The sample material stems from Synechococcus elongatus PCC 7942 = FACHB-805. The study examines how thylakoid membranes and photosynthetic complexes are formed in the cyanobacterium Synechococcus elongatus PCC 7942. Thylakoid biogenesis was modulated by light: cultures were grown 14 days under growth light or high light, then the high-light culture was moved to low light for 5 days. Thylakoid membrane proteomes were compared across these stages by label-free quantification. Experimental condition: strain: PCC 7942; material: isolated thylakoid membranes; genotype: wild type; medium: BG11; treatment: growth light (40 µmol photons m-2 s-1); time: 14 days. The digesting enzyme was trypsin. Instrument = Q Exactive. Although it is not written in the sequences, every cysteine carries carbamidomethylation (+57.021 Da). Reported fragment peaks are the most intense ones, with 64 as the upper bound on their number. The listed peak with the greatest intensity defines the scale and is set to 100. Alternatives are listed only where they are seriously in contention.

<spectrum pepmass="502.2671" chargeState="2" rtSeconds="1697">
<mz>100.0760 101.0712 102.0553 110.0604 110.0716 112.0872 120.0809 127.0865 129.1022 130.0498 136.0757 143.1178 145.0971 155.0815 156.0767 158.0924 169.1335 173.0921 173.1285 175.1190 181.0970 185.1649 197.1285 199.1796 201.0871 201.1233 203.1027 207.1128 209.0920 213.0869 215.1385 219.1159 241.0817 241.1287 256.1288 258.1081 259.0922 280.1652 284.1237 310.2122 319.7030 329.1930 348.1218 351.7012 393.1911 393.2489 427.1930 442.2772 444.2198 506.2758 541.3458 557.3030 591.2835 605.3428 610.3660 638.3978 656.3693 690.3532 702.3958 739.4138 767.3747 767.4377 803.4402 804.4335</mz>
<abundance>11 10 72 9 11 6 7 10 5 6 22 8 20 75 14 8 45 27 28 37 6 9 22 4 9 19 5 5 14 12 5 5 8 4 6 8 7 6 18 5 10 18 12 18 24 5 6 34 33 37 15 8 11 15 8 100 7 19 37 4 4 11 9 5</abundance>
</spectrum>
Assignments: y1+ at 175.1190, y3+ at 393.1911, y4+ at 506.2758, y5+ at 605.3428, y6+ at 702.3958, y6++ at 351.7012, b2+ at 173.0921, y1-NH3+ at 158.0924, y3-CH4SO+ at 329.1930, y4-CH4SO+ at 442.2772, y5-CH4SO+ at 541.3458, y6-CH4SO+ at 638.3978, y6-CH4SO++ at 319.7030, y7-CH4SO+ at 767.4377, b2-H2O+ at 155.0815, b3-H2O+ at 284.1237, a2+ at 145.0971, internal-PVL at 310.2122, Imm-E at 102.0553, Imm-R-NH3 at 112.0872
ID: ATEPVLAM[Oxidation]R
ID confidence: high, 99%
Modified residues: oxidation on M8
Calculated monoisotopic mass: 1002.5168 Da
Precursor error: +2.8 ppm
Matched intensity: 56%
Cleavages seen: 6 of 8
Measured neutral mass: 1002.520 Da
Residues whose order the peaks leave open: A1-T2, A7-M8